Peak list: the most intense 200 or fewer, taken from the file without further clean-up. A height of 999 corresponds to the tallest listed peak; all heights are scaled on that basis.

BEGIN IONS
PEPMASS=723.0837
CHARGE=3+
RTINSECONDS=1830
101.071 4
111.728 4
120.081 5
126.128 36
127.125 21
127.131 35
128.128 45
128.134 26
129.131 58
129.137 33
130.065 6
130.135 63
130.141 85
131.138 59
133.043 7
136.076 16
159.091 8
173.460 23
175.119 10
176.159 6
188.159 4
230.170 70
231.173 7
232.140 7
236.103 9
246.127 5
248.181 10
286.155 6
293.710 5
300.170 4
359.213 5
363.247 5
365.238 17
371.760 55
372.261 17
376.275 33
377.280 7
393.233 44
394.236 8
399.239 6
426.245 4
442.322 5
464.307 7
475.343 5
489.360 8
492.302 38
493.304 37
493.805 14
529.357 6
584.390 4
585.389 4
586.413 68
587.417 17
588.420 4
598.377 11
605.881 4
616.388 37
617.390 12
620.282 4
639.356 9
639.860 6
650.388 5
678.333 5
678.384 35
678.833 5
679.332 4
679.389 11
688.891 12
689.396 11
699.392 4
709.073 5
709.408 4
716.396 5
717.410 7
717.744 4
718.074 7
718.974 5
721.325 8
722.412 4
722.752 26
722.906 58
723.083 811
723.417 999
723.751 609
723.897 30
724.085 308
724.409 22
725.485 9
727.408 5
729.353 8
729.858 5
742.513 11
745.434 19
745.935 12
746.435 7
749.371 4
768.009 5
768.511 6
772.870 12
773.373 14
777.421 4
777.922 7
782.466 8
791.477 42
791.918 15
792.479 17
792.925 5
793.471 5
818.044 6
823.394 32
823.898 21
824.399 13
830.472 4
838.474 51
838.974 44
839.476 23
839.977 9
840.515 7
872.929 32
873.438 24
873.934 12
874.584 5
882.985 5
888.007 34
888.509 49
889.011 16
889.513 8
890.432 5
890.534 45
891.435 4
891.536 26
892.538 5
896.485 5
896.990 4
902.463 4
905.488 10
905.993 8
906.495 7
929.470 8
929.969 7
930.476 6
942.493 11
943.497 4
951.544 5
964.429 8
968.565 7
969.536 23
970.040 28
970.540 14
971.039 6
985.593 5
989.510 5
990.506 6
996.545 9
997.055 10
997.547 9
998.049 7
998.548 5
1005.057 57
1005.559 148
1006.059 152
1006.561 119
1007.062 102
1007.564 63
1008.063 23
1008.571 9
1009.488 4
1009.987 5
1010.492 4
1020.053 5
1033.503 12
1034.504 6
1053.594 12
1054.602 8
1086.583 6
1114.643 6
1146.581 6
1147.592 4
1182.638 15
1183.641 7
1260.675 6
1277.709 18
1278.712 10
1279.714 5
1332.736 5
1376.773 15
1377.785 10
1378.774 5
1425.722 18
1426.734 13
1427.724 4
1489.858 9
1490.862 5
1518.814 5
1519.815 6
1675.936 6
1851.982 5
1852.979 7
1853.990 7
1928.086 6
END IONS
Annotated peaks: 376.275 is y1+ +K[TMT6plex] | 489.360 is y2+ +L | 586.413 is y3+ +P | 293.710 is y3++ | 742.513 is y4+ +R | 371.760 is y4++ | 985.593 is y6+ +QD | 1114.643 is y7+ +E | 1277.709 is y8+ +Y | 639.356 is y8++ | 1376.773 is y9+ +V | 688.891 is y9++ | 1489.858 is y10+ +L | 745.434 is y10++ | 1675.936 is y11+ +W | 838.474 is y11++ | 888.007 is y12++ +V | 393.233 is b1+ +[TMT6plex]-Y | 492.302 is b2+ +V | 678.384 is b3+ +W | 890.534 is b5+ +LV | 1053.594 is b6+ +Y | 1182.638 is b7+ +E | 1425.722 is b9+ +QD | 896.485 is b12++ +RPL | 725.485 is y4-NH3+ | 363.247 is y4-NH3++ | 840.515 is y5-NH3+ | 968.565 is y6-NH3+ | 1260.675 is y8-NH3+ | 365.238 is a1+ | 464.307 is a2+ | 650.388 is a3+ | 717.410 is precursor-NH3+++ | 723.083 is precursor+++ | 286.155 is VW internal | 300.170 is WL internal | 399.239 is VWL internal | 101.071 is immonium Q | 136.076 is immonium Y | 159.091 is immonium W | 230.170 is whole tag | 126.128 is reporter | 127.125 is reporter | 127.131 is reporter | 128.128 is reporter | 128.134 is reporter | 129.131 is reporter | 129.137 is reporter | 130.135 is reporter | 130.141 is reporter | 131.138 is reporter | 231.173 is whole tag isotope | 372.261 is y4++ isotope | 377.280 is y1+ isotope | 394.236 is b1+ isotope | 587.417 is y3+ isotope | 588.420 is y3+ 2nd isotope | 639.860 is y8++ isotope | 679.389 is b3+ isotope | 689.396 is y9++ isotope | 717.744 is precursor-NH3+++ isotope | 718.074 is precursor-NH3+++ 2nd isotope | 723.417 is precursor+++ isotope | 723.751 is precursor+++ 2nd isotope | 724.085 is precursor+++ 3rd isotope | 745.935 is y10++ isotope | 746.435 is y10++ 2nd isotope | 838.974 is y11++ isotope | 839.476 is y11++ 2nd isotope | 839.977 is y11++ 3rd isotope | 888.509 is y12++ isotope | 889.011 is y12++ 2nd isotope | 889.513 is y12++ 3rd isotope | 891.536 is b5+ isotope | 892.538 is b5+ 2nd isotope | 896.990 is b12++ isotope | 1054.602 is b6+ isotope | 1183.641 is b7+ isotope | 1278.712 is y8+ isotope | 1279.714 is y8+ 2nd isotope | 1377.785 is y9+ isotope | 1426.734 is b9+ isotope | 1490.862 is y10+ isotope
Suggested sequence: [TMT6plex]-YVWLVYEQDRPLK[TMT6plex] (99%)
Formula: C98[13C]8H161N21[15N]2O25; Calculated monoisotopic mass: 2166.2243 Da; Precursor error: +2.3 ppm; Backbone bonds with an ion: 11 of 12; Organism: Homo sapiens; Measured neutral mass: 2166.229 Da

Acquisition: Organism: Homo sapiens. Sample details: material: sperm from semen; clinical group: normal. For digestion, trypsin was used. Instrument: Orbitrap Fusion; fragmentation: HCD.